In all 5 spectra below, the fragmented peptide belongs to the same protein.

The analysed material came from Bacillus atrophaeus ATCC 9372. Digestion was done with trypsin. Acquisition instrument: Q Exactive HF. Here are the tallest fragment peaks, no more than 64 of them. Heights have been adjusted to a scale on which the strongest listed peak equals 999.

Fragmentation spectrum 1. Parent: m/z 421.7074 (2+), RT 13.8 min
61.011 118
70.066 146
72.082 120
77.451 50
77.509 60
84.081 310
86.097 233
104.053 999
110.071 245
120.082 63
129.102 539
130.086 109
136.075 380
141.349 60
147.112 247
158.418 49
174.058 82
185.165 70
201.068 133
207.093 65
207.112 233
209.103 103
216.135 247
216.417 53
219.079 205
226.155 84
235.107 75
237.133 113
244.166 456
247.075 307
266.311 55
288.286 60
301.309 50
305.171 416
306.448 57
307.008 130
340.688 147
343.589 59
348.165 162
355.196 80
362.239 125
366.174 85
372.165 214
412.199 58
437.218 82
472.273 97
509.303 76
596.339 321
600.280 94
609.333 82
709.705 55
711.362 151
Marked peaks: imm K-NH3 at 84.081 | imm M at 104.053 | imm F at 120.082 | y1-H2O at 129.102 | y1-NH3 at 130.086 | y1 at 147.112 | a2 at 219.079 | b2 at 247.075 | y3 at 362.239 | y4 at 509.303 | y5 at 596.339 | y6 at 711.362
Candidate: MDSFSKK
Match probability: 99%
Runners-up: none
Probable second peptide in the scan: YAHVEPK (2+), giving b2 at 235.107 | y2 at 244.166 | b3 at 372.165 | y4 at 472.273 | b5 at 600.280 | y5 at 609.333

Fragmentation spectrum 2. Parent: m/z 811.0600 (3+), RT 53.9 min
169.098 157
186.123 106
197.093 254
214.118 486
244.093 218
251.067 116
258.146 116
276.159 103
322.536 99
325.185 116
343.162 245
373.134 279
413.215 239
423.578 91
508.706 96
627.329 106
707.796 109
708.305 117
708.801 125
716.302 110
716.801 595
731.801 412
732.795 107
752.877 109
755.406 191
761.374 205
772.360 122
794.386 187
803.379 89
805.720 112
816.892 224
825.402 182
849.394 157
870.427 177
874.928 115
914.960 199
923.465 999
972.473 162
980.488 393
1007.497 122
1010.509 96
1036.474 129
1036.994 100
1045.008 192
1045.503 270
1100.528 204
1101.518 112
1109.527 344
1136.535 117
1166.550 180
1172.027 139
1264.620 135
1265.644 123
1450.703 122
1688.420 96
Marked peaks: a2 at 186.123 | b2-NH3 at 197.093 | b2 at 214.118 | internal-NE at 244.093 | y2-H2O at 258.146 | y2 at 276.159 | internal-PVQ at 325.185 | b3 at 343.162 | internal-NEE at 373.134 | y3 at 413.215 | y6 at 755.406 | y12^2 at 761.374 | b13-H2O^2 at 772.360 | y13-NH3^2 at 816.892 | y13^2 at 825.402 | y7 at 870.427 | y14^2 at 874.928 | y15-NH3^2 at 914.960 | y15^2 at 923.465 | y16^2 at 980.488 | y8 at 1007.497 | y17^2 at 1045.008 | y17^2 iso1 at 1045.503 | y18-H2O^2 at 1100.528 | y18^2 at 1109.527 | y9 at 1136.535 | y19^2 at 1166.550 | y10 at 1264.620 | y11 at 1450.703
Candidate: VNEENPVQAWKEHDQTLHEK
Match probability: 99%
Runners-up: none

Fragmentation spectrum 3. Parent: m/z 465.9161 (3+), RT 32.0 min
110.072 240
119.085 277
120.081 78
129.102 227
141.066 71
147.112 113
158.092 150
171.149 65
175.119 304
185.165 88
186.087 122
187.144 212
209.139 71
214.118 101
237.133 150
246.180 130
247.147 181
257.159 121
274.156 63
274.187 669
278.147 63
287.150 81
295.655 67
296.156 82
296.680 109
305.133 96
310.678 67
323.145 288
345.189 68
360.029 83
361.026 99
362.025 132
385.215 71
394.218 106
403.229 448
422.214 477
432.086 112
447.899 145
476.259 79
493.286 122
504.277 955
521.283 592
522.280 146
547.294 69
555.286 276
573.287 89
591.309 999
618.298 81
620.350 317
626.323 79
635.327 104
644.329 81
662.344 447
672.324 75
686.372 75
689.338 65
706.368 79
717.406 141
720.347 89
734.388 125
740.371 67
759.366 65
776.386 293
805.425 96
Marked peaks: imm H at 110.072 | a2 at 158.092 | y1 at 175.119 | b2 at 186.087 | internal-HV-CO at 209.139 | internal-VN at 214.118 | internal-HV at 237.133 | y2-NH3 at 257.159 | y2 at 274.187 | y5-H2O^2 at 287.150 | y5^2 at 296.156 | b3-H2O at 305.133 | b6^2 at 310.678 | b3 at 323.145 | y3-H2O at 385.215 | b8-H2O^2 at 394.218 | y3 at 403.229 | b4 at 422.214 | a5 at 493.286 | y4 at 504.277 | b5 at 521.283 | y5 at 591.309 | b6 at 620.350 | y6-H2O at 644.329 | y6 at 662.344 | b7 at 734.388 | y7-NH3 at 759.366 | y7 at 776.386 | b8 at 805.425
Candidate: GQHVVVNASTEVR
Match probability: 99%
Runners-up: none

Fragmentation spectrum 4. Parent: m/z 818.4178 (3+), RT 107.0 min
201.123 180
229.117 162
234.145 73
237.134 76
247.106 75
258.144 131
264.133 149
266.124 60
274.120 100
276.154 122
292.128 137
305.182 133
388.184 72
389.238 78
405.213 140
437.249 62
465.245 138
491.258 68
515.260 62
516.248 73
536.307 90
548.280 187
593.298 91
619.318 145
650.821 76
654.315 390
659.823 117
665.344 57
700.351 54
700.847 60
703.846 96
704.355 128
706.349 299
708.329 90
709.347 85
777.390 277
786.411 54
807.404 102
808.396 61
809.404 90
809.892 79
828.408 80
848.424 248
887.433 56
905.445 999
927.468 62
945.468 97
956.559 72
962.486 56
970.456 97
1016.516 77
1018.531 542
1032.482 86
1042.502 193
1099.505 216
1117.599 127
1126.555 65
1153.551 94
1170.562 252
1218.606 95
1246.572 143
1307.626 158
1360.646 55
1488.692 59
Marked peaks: internal-TV at 201.123 | y2 at 234.145 | a2 at 264.133 | b2-H2O at 274.120 | b2 at 292.128 | y3 at 305.182 | b3-NH3 at 388.184 | b3 at 405.213 | y4 at 491.258 | b4-H2O at 515.260 | b4-NH3 at 516.248 | y5 at 548.280 | y6 at 619.318 | b11-H2O^2 at 659.823 | y7 at 706.349 | y8 at 777.390 | y9 at 848.424 | y10-H2O at 887.433 | y10 at 905.445 | b8-NH3 at 945.468 | b8 at 962.486 | y20-NH3^2 at 1016.516 | y11 at 1018.531 | y12 at 1117.599
Candidate: QYIQSDKVSWTVIGAASAGWASK
Match probability: 99%
Runners-up: none

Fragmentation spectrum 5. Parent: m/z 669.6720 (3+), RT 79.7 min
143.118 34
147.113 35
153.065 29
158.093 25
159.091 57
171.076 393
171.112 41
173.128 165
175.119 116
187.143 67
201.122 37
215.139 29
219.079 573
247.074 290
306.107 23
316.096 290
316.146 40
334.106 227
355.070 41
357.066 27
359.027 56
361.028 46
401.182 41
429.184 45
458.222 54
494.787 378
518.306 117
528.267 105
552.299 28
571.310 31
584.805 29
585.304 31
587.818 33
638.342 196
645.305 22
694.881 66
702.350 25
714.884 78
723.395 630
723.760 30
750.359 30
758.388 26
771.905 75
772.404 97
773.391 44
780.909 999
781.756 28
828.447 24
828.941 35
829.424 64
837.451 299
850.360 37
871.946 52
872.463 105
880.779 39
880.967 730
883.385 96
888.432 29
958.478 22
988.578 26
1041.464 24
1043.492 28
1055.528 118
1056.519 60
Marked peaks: internal-GI-CO at 143.118 | y1-NH3 at 158.093 | internal-GI at 171.112 | internal-SI-CO at 173.128 | y1 at 175.119 | internal-IT-CO at 187.143 | internal-SI at 201.122 | internal-IT at 215.139 | a2 at 219.079 | b2 at 247.074 | b3-H2O at 316.096 | b3 at 334.106 | b4-H2O at 429.184 | y8^2 at 494.787 | y4 at 518.306 | y9^2 at 552.299 | y10^2 at 587.818 | y11^2 at 638.342 | y12^2 at 694.881 | y13-NH3^2 at 714.884 | y13^2 at 723.395 | y14-H2O^2 at 771.905 | y14-H2O^2 iso1 at 772.404 | y14^2 at 780.909 | y15-H2O^2 at 828.447 | y15-NH3^2 at 828.941 | y15^2 at 837.451 | y16^2 at 880.967
Candidate: DMSIDGITADGKREPVFR
Match probability: 99%
Runners-up: none

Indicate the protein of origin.
Aminopeptidase (BATR1942_04990, A0ABM5LW09).

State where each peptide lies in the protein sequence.
MDSFSKK (1-7), GQHVVVNASTEVR (25-37), QYIQSDKVSWTVIGAASAGWASK (133-155), VNEENPVQAWKEHDQTLHEK (179-198), DMSIDGITADGKREPVFR (387-404).

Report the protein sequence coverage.
Sequence coverage is 20% (81 of 410 residues).